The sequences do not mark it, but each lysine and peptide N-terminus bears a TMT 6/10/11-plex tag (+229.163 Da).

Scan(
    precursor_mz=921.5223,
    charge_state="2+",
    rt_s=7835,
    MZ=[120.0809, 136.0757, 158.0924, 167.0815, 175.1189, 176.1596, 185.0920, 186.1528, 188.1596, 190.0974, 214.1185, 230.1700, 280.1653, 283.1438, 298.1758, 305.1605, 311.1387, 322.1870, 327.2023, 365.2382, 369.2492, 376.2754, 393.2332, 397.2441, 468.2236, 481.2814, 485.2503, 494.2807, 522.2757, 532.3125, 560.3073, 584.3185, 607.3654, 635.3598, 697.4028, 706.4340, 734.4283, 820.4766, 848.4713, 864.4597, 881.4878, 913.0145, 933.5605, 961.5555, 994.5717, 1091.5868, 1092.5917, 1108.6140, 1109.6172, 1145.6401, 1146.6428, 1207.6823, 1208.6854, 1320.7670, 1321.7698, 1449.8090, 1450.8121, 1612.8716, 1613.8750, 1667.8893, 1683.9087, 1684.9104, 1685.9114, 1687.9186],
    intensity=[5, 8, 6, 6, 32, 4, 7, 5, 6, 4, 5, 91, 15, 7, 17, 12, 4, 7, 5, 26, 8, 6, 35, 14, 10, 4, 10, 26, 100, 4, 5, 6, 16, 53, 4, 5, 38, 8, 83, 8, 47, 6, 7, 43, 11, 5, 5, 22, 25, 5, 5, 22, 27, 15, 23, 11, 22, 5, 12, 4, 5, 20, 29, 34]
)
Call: YEIVNIPSLVYFR
Confidence: 0.99
Mods: only the fixed ones
Molecular formula: C86[13C]4H137N18[15N]O22
Theoretical neutral mass: 1841.0290 Da
Precursor mass error: +0.6 ppm
Explained intensity: 85%
Bond coverage: 11 of 12
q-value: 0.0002
Protein: Hulk, isoform F (hlk, E1JGY6)
Residues: 1596-1608
Protein's organism: Drosophila melanogaster
Neutral mass: 1841.030 Da
Residues whose order the peaks leave open: P7-S8
Fragment annotation: imm(F) 120.0809, imm(Y) 136.0757, y1-NH3 158.0924, PS-H2O internal 167.0815, y1 175.1189, PS internal 185.0920, VN internal 214.1185, intact tag 230.1700, IPS-H2O internal 280.1653, YF-CO internal 283.1438, IPS internal 298.1758, y2-NH3 305.1605, YF internal 311.1387, y2 322.1870, IVN internal 327.2023, a1 365.2382, b1 393.2332, PSLV internal 397.2441, y3-NH3 468.2236, y3 485.2503, a2 494.2807, b2 522.2757, PSLVY internal 560.3073, y4 584.3185, a3 607.3654, b3 635.3598, y5 697.4028, a4 706.4340, b4 734.4283, a5 820.4766, b5 848.4713, y7-NH3 864.4597, y7 881.4878, precursor-NH3++ 913.0145, a6 933.5605, b6 961.5555, y8 994.5717, y9-NH3 1091.5868, y9-NH3 13C 1092.5917, y9 1108.6140, y9 13C 1109.6172, b8 1145.6401, b8 13C 1146.6428, y10 1207.6823, y10 13C 1208.6854, y11 1320.7670, y11 13C 1321.7698, y12 1449.8090

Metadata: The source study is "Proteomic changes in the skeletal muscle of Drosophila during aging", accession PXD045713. The sample derives from Drosophila melanogaster. Recorded for this sample: run type: fraction series; strain: w1118; material: thorax (skeletal muscle), male; mixed conditions: age 1 week and 8 weeks; fraction: 11. Enzymatic digestion was performed using trypsin. The instrument was Orbitrap Fusion, and the fragmentation method was HCD.